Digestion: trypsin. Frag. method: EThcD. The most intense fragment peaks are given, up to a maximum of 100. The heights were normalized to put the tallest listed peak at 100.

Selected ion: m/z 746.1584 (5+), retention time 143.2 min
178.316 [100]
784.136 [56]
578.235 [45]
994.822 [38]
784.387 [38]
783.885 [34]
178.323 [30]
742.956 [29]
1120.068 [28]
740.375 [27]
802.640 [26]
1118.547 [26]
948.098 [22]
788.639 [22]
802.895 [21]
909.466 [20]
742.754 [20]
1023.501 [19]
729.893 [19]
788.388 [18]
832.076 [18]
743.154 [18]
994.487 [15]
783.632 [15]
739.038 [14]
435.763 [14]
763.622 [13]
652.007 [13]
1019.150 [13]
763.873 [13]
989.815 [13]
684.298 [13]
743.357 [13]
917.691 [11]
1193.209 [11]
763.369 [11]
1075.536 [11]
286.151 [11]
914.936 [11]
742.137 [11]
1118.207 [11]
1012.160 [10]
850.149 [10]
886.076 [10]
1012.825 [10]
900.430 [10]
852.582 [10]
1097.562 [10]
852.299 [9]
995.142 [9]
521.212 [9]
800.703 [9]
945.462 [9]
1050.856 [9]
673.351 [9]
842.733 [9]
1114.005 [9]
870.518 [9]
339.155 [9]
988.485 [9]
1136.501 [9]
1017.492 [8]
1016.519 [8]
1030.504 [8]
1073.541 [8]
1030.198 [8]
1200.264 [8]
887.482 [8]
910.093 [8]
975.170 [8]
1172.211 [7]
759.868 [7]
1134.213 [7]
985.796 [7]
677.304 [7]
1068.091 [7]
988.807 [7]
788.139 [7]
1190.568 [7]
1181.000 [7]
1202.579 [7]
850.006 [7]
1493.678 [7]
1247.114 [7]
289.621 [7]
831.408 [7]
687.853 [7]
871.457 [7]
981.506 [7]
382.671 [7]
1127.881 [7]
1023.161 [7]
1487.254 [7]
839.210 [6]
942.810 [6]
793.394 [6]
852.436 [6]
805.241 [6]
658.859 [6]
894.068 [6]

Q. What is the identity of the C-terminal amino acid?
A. R (arginine).

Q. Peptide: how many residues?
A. A total of 32 residues.

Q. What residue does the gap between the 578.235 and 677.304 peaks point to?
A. The gap is 99.069, which matches valine (V), residue mass 99.068.

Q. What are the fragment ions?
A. 521.212 y4; 578.235 y5; 289.621 y5++; 677.304 y6; 339.155 y6++; 382.671 y7++; 910.093 y23+++; 842.733 z21+++; 1019.150 z26+++; 988.485 b25+++; 1017.492 b26+++; 673.351 c6; 887.482 c8; 1016.519 c9; 1073.541 c10; 1202.579 c11; 729.893 c13++; 909.466 c16++; 739.038 c19+++; 793.394 c20+++; 831.408 c21+++; 1023.161 c26+++; 1118.207 c29+++; 1190.568 c31+++; 852.436 b8-H2O; 742.754 precursor-NH3^5; 742.956 precursor-NH3^5 M+1; 743.154 precursor-NH3^5 M+2; 743.357 precursor-NH3^5 M+3; 1023.501 c26+++ M+1; 1118.547 c29+++ M+1

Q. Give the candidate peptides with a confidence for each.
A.
1. DAQLLDTLEGEKKDPFM(ox)LHYNFPPFSVGEC(cam)GR, probability 0.99

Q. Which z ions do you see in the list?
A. z21 and z26.

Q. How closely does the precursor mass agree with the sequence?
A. Error +1.7 ppm vs. calculated m/z 746.1572.

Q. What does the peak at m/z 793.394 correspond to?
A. m/z 793.394 is due to c20+++, that is, the first 20 residues (DAQLLDTLEGEKKDPFMLHY), charge 3+.